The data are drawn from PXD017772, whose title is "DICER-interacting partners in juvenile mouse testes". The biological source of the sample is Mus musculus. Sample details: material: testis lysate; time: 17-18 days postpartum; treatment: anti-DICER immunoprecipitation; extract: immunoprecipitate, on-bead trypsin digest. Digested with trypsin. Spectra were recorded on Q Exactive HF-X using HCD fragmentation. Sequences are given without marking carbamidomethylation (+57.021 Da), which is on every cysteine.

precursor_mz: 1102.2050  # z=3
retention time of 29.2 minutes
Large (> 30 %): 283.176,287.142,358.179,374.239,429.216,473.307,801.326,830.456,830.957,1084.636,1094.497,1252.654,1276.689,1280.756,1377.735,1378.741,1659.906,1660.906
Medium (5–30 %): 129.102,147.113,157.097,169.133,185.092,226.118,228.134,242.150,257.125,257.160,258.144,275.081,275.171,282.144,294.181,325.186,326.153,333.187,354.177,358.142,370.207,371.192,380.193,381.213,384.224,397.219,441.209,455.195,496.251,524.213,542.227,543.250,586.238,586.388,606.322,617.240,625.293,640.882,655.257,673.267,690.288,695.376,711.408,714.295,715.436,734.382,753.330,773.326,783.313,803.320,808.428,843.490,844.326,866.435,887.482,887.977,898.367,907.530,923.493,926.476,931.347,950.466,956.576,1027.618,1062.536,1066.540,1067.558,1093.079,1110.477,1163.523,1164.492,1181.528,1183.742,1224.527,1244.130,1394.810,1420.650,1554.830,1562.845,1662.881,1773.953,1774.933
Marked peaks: 801.326 b7 | 374.239 y3 | 1084.636 y10 | 1280.756 y12 | 1094.497 b10 | 1252.654 y23^2 | 473.307 y4 | 275.171 y2 | 455.195 int PPME | 783.313 b7-H2O | 714.295 int PPMEMQ | 1181.528 b11 | 258.144 y2-NH3 | 542.227 b5 | 956.576 y8 | 673.267 b6 | 640.882 y12^2 | 129.102 y1-H2O | 354.177 int PQQ | 843.490 y7 | 715.436 y6 | 381.213 int PPVS | 257.160 y2-H2O | 586.238 int PPMEM | 586.388 y5 | 147.113 y1 | 228.134 int VGA | 1027.618 y9 | 157.097 a2 | 441.209 int SPQQ | 185.092 b2 | 370.207 int GALQ | 1394.810 y13 | 371.192 int LQE | 1062.536 y19^2 | 294.181 int PPV | 325.186 int PVGA | 617.240 int PMEMQ | 655.257 b6-H2O | 524.213 b5-H2O | 282.144 b3 | 326.153 int PPM | 606.322 int PPVSPQ | 358.142 int PME | 1554.830 y14 | 242.150 int GAL | 1163.523 b11-H2O | 1244.130 y23-NH3^2 | 773.326 a7
Best match: SPPMEMQPPVSPQQSECNPVGALQELVVQK (near certain)
Modifications: only the fixed ones | Calculated mass: 3303.5938 Da | Explained intensity: 49% | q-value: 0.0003 | Protein match: RISC-loading complex subunit TARBP2 (Tarbp2, P97473) | Position in protein: 141-170 | Species: Mus musculus | Residues the ladder does not order: S1-P2, M4-E5, P8-V10, P12-E16, P19-V20